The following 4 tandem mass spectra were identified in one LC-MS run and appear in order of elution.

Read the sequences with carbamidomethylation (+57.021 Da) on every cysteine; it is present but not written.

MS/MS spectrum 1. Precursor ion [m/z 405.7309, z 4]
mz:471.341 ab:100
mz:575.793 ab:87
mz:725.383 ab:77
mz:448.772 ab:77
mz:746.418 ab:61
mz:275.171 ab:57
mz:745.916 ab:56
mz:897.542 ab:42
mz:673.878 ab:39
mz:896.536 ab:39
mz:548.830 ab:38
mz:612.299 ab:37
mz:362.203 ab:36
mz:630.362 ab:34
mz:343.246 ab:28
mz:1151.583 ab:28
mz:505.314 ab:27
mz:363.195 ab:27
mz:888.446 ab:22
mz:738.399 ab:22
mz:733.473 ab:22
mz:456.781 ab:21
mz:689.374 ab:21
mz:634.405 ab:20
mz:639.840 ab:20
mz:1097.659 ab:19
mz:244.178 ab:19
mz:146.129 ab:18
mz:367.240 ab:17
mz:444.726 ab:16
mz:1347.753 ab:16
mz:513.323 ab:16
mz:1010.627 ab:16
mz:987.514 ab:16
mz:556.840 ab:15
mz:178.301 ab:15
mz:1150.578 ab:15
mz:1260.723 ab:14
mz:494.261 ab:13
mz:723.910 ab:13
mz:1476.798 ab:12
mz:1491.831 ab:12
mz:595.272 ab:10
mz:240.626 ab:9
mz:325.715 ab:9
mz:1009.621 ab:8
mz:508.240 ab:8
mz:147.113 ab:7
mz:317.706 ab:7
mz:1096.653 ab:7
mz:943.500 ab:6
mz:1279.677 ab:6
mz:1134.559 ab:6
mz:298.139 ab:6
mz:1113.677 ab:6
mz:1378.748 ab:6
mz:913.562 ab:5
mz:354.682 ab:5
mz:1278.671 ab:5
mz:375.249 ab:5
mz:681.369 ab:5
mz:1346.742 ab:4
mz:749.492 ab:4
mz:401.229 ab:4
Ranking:
#1 KESYSIYVYKVLK: 99%
Cleavages seen: 12 of 12; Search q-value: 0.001; Residues whose order the peaks leave open: none
Peak labels:
mz:471.341 ab:100 [z4]
mz:575.793 ab:87 [c9²⁺]
mz:725.383 ab:77 [c6]
mz:448.772 ab:77 [z7²⁺]
mz:746.418 ab:61 [c12²⁺ M+1]
mz:275.171 ab:57 [c2]
mz:745.916 ab:56 [c12²⁺]
mz:897.542 ab:42 [z7+H]
mz:673.878 ab:39 [z11²⁺]
mz:896.536 ab:39 [z7]
mz:548.830 ab:38 [z9²⁺]
mz:612.299 ab:37 [c5]
mz:362.203 ab:36 [c3]
mz:630.362 ab:34 [z10²⁺]
mz:343.246 ab:28 [z3]
mz:1151.583 ab:28 [none]
mz:505.314 ab:27 [z8²⁺]
mz:363.195 ab:27 [c6²⁺]
mz:888.446 ab:22 [c7]
mz:738.399 ab:22 [z12²⁺]
mz:733.473 ab:22 [z6]
mz:456.781 ab:21 [none]
mz:689.374 ab:21 [c11²⁺]
mz:634.405 ab:20 [z5]
mz:639.840 ab:20 [c10²⁺]
mz:1097.659 ab:19 [z9+H]
mz:244.178 ab:19 [z2]
mz:146.129 ab:18 [c1]
mz:367.240 ab:17 [z6²⁺]
mz:444.726 ab:16 [c7²⁺]
mz:1347.753 ab:16 [z11+H]
mz:513.323 ab:16 [none]
mz:1010.627 ab:16 [z8+H]
mz:987.514 ab:16 [c8]
mz:556.840 ab:15 [none]
mz:178.301 ab:15 [none]
mz:1150.578 ab:15 [c9]
mz:1260.723 ab:14 [z10+H]
mz:494.261 ab:13 [c8²⁺]
mz:723.910 ab:13 [none]
mz:1476.798 ab:12 [z12+H]
mz:1491.831 ab:12 [none]
mz:595.272 ab:10 [none]
mz:240.626 ab:9 [none]
mz:325.715 ab:9 [none]
mz:1009.621 ab:8 [z8]
mz:508.240 ab:8 [none]
mz:147.113 ab:7 [y1]
mz:317.706 ab:7 [z5²⁺]
mz:1096.653 ab:7 [z9]
mz:943.500 ab:6 [none]
mz:1279.677 ab:6 [c10 M+1]
mz:1134.559 ab:6 [none]
mz:298.139 ab:6 [none]
mz:1113.677 ab:6 [none]
mz:1378.748 ab:6 [none]
mz:913.562 ab:5 [none]
mz:354.682 ab:5 [none]
mz:1278.671 ab:5 [c10]
mz:375.249 ab:5 [none]
mz:681.369 ab:5 [none]
mz:1346.742 ab:4 [z11]
mz:749.492 ab:4 [y6]
mz:401.229 ab:4 [none]

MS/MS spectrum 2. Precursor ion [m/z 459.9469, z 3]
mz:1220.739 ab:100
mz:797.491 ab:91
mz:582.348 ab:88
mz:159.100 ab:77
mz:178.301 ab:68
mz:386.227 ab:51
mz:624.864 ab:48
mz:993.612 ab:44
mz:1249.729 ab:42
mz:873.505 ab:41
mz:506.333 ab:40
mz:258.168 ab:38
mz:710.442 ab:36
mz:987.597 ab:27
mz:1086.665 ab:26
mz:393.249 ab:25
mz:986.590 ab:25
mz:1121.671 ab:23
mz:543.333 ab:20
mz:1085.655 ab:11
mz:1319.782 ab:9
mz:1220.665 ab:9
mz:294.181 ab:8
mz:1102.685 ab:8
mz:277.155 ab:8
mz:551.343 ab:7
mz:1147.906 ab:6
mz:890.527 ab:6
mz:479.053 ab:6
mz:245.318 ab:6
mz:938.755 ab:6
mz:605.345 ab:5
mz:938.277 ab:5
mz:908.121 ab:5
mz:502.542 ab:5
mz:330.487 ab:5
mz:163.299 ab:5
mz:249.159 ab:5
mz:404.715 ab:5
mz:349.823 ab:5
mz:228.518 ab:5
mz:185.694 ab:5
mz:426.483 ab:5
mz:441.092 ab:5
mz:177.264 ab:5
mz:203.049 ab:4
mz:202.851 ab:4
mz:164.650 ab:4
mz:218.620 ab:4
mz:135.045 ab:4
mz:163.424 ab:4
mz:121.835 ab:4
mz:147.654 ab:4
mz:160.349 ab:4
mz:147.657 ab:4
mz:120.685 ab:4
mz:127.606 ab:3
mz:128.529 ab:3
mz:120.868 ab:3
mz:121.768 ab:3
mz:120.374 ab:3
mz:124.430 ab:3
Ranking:
#1 LYVIYKVPQVR: 99%
Cleavages seen: 9 of 10; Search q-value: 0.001; Residues whose order the peaks leave open: V7-P8
Peak labels:
mz:1220.739 ab:100 [c10]
mz:797.491 ab:91 [c6]
mz:582.348 ab:88 [z5]
mz:159.100 ab:77 [z1]
mz:178.301 ab:68 [none]
mz:386.227 ab:51 [z3]
mz:624.864 ab:48 [z10²⁺]
mz:993.612 ab:44 [c8]
mz:1249.729 ab:42 [z10+H]
mz:873.505 ab:41 [z7]
mz:506.333 ab:40 [c4]
mz:258.168 ab:38 [z2]
mz:710.442 ab:36 [z6]
mz:987.597 ab:27 [z8+H]
mz:1086.665 ab:26 [z9+H]
mz:393.249 ab:25 [c3]
mz:986.590 ab:25 [z8]
mz:1121.671 ab:23 [c9]
mz:543.333 ab:20 [z9²⁺]
mz:1085.655 ab:11 [z9]
mz:1319.782 ab:9 [none]
mz:1220.665 ab:9 [none]
mz:294.181 ab:8 [c2]
mz:1102.685 ab:8 [none]
mz:277.155 ab:8 [none]
mz:551.343 ab:7 [none]
mz:1147.906 ab:6 [none]
mz:890.527 ab:6 [none]
mz:479.053 ab:6 [none]
mz:245.318 ab:6 [none]
mz:938.755 ab:6 [none]
mz:605.345 ab:5 [none]
mz:938.277 ab:5 [none]
mz:908.121 ab:5 [none]
mz:502.542 ab:5 [none]
mz:330.487 ab:5 [none]
mz:163.299 ab:5 [none]
mz:249.159 ab:5 [none]
mz:404.715 ab:5 [none]
mz:349.823 ab:5 [none]
mz:228.518 ab:5 [none]
mz:185.694 ab:5 [none]
mz:426.483 ab:5 [none]
mz:441.092 ab:5 [none]
mz:177.264 ab:5 [none]
mz:203.049 ab:4 [none]
mz:202.851 ab:4 [none]
mz:164.650 ab:4 [none]
mz:218.620 ab:4 [none]
mz:135.045 ab:4 [none]
mz:163.424 ab:4 [none]
mz:121.835 ab:4 [none]
mz:147.654 ab:4 [none]
mz:160.349 ab:4 [none]
mz:147.657 ab:4 [none]
mz:120.685 ab:4 [none]
mz:127.606 ab:3 [none]
mz:128.529 ab:3 [none]
mz:120.868 ab:3 [none]
mz:121.768 ab:3 [none]
mz:120.374 ab:3 [none]
mz:124.430 ab:3 [none]

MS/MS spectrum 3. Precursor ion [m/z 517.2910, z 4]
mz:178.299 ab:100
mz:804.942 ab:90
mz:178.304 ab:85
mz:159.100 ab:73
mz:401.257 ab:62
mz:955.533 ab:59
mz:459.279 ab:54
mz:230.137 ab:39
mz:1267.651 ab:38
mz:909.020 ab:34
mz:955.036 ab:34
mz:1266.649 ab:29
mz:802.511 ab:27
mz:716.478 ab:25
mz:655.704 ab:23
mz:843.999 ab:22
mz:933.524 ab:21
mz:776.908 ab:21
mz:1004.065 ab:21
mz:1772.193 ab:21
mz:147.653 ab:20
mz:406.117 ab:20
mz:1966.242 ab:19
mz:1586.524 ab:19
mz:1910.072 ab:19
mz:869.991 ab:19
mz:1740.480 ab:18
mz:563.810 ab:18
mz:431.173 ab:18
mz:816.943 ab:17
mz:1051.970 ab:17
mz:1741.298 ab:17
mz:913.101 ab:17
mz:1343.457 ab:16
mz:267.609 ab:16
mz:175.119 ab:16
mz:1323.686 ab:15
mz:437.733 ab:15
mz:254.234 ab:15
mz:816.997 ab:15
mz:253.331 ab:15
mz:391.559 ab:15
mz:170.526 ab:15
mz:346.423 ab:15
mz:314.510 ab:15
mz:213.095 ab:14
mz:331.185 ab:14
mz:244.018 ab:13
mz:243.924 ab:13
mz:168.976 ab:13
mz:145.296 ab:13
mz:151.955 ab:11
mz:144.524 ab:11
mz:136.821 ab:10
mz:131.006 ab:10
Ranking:
#1 SFMALSQDIQKTIKKTAR: 90%
Cleavages seen: 5 of 17; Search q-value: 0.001; Residues whose order the peaks leave open: S1-K11, T12-K14
Peak labels:
mz:178.299 ab:100 [none]
mz:804.942 ab:90 [c14²⁺]
mz:178.304 ab:85 [none]
mz:159.100 ab:73 [z1]
mz:401.257 ab:62 [z7²⁺]
mz:955.533 ab:59 [c17²⁺ M+1]
mz:459.279 ab:54 [z4]
mz:230.137 ab:39 [z2]
mz:1267.651 ab:38 [c11 M+1]
mz:909.020 ab:34 [none]
mz:955.036 ab:34 [c17²⁺]
mz:1266.649 ab:29 [c11]
mz:802.511 ab:27 [z7+H]
mz:716.478 ab:25 [y6]
mz:655.704 ab:23 [none]
mz:843.999 ab:22 [none]
mz:933.524 ab:21 [none]
mz:776.908 ab:21 [none]
mz:1004.065 ab:21 [none]
mz:1772.193 ab:21 [none]
mz:147.653 ab:20 [none]
mz:406.117 ab:20 [none]
mz:1966.242 ab:19 [none]
mz:1586.524 ab:19 [none]
mz:1910.072 ab:19 [none]
mz:869.991 ab:19 [none]
mz:1740.480 ab:18 [none]
mz:563.810 ab:18 [none]
mz:431.173 ab:18 [none]
mz:816.943 ab:17 [none]
mz:1051.970 ab:17 [none]
mz:1741.298 ab:17 [none]
mz:913.101 ab:17 [none]
mz:1343.457 ab:16 [none]
mz:267.609 ab:16 [none]
mz:175.119 ab:16 [y1]
mz:1323.686 ab:15 [none]
mz:437.733 ab:15 [none]
mz:254.234 ab:15 [none]
mz:816.997 ab:15 [none]
mz:253.331 ab:15 [none]
mz:391.559 ab:15 [none]
mz:170.526 ab:15 [none]
mz:346.423 ab:15 [none]
mz:314.510 ab:15 [none]
mz:213.095 ab:14 [none]
mz:331.185 ab:14 [z3]
mz:244.018 ab:13 [none]
mz:243.924 ab:13 [none]
mz:168.976 ab:13 [none]
mz:145.296 ab:13 [none]
mz:151.955 ab:11 [none]
mz:144.524 ab:11 [none]
mz:136.821 ab:10 [none]
mz:131.006 ab:10 [none]

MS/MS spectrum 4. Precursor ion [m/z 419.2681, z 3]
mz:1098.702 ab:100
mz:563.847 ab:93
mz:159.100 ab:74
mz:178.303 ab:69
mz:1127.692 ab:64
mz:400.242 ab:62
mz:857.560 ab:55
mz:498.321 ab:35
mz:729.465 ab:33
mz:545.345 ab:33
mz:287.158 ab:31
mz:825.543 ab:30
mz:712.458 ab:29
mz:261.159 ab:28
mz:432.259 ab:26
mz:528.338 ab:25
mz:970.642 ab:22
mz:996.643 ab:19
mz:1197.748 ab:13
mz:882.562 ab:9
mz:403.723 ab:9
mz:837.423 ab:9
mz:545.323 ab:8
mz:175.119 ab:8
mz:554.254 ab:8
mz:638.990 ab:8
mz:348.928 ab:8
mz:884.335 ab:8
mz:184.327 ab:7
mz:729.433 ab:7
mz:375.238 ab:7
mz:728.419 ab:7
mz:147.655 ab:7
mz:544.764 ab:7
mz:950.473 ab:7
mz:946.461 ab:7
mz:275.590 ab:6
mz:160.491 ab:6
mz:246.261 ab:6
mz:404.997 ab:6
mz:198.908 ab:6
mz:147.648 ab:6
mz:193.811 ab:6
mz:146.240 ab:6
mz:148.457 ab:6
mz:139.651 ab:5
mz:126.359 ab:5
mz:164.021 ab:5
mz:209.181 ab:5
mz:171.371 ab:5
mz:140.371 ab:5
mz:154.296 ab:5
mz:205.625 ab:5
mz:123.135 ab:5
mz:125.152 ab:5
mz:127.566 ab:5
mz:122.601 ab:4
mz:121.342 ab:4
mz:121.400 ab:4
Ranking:
#1 LFPGLAIKIQR: 99%
Cleavages seen: 8 of 10; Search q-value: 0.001; Residues whose order the peaks leave open: F2-P3, A6-I7
Peak labels:
mz:1098.702 ab:100 [c10]
mz:563.847 ab:93 [z10²⁺]
mz:159.100 ab:74 [z1]
mz:178.303 ab:69 [none]
mz:1127.692 ab:64 [z10+H]
mz:400.242 ab:62 [z3]
mz:857.560 ab:55 [c8]
mz:498.321 ab:35 [none]
mz:729.465 ab:33 [c7]
mz:545.345 ab:33 [c5]
mz:287.158 ab:31 [z2]
mz:825.543 ab:30 [z7]
mz:712.458 ab:29 [z6]
mz:261.159 ab:28 [none]
mz:432.259 ab:26 [c4]
mz:528.338 ab:25 [z4]
mz:970.642 ab:22 [c9]
mz:996.643 ab:19 [none]
mz:1197.748 ab:13 [none]
mz:882.562 ab:9 [z8]
mz:403.723 ab:9 [none]
mz:837.423 ab:9 [none]
mz:545.323 ab:8 [none]
mz:175.119 ab:8 [y1]
mz:554.254 ab:8 [none]
mz:638.990 ab:8 [none]
mz:348.928 ab:8 [none]
mz:884.335 ab:8 [none]
mz:184.327 ab:7 [none]
mz:729.433 ab:7 [none]
mz:375.238 ab:7 [c3]
mz:728.419 ab:7 [none]
mz:147.655 ab:7 [none]
mz:544.764 ab:7 [none]
mz:950.473 ab:7 [none]
mz:946.461 ab:7 [none]
mz:275.590 ab:6 [none]
mz:160.491 ab:6 [none]
mz:246.261 ab:6 [none]
mz:404.997 ab:6 [none]
mz:198.908 ab:6 [none]
mz:147.648 ab:6 [none]
mz:193.811 ab:6 [none]
mz:146.240 ab:6 [none]
mz:148.457 ab:6 [none]
mz:139.651 ab:5 [none]
mz:126.359 ab:5 [none]
mz:164.021 ab:5 [none]
mz:209.181 ab:5 [none]
mz:171.371 ab:5 [none]
mz:140.371 ab:5 [none]
mz:154.296 ab:5 [none]
mz:205.625 ab:5 [none]
mz:123.135 ab:5 [none]
mz:125.152 ab:5 [none]
mz:127.566 ab:5 [none]
mz:122.601 ab:4 [none]
mz:121.342 ab:4 [none]
mz:121.400 ab:4 [none]

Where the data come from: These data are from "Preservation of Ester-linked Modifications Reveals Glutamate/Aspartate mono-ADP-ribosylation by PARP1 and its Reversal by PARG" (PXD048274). Sample origin: Homo sapiens. Sample conditions: strain: U2OS; material: cells; genotype: HPF1 knockout; treatment: hydrogen peroxide; dose: 2 mM; time: 10 min; extract: whole cell lysate, mono-ADP-ribose peptide enrichment. Cleaved with trypsin. Spectra were acquired by ETD fragmentation; the instrument was Orbitrap Fusion Lumos.